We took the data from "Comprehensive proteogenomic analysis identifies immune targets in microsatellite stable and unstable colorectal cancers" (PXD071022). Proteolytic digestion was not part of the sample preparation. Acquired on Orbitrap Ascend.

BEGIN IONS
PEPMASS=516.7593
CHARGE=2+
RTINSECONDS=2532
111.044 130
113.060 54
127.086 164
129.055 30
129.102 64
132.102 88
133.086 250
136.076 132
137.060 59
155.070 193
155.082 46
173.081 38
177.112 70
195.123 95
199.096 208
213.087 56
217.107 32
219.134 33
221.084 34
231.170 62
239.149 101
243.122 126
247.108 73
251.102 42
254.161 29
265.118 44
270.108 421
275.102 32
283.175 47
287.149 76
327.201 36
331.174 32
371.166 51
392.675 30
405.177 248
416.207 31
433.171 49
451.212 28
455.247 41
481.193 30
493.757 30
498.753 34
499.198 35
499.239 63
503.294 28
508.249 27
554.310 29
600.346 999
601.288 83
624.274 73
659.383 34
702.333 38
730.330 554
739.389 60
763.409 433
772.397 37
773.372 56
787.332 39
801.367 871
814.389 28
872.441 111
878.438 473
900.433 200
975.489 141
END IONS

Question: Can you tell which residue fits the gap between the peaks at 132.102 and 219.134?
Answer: Gap: 87.032 | Match: serine (S) | Residue mass: 87.032

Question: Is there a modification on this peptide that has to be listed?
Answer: No, nothing to report.

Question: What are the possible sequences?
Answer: GPDYPRQSI, confident, 99%

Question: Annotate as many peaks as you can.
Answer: 127.086 -> a2 | 132.102 -> y1 | 136.076 -> imm Y | 155.082 -> b2 | 219.134 -> y2 | 270.108 -> b3 | 405.177 -> a4 | 433.171 -> b4 | 451.212 -> b8++ | 503.294 -> y4 | 508.249 -> precursor-NH3++ | 600.346 -> y5 | 763.409 -> y6 | 814.389 -> b7 | 878.438 -> y7 | 975.489 -> y8

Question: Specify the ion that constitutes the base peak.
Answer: m/z 600.346 corresponds to y5, i.e. the last 5 residues (PRQSI), charge 1+.

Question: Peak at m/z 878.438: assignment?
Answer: m/z 878.438 is due to y7, that is, the last 7 residues (DYPRQSI), charge 1+.

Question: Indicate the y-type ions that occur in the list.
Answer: y1, y2, y4, y5, y6, y7 and y8.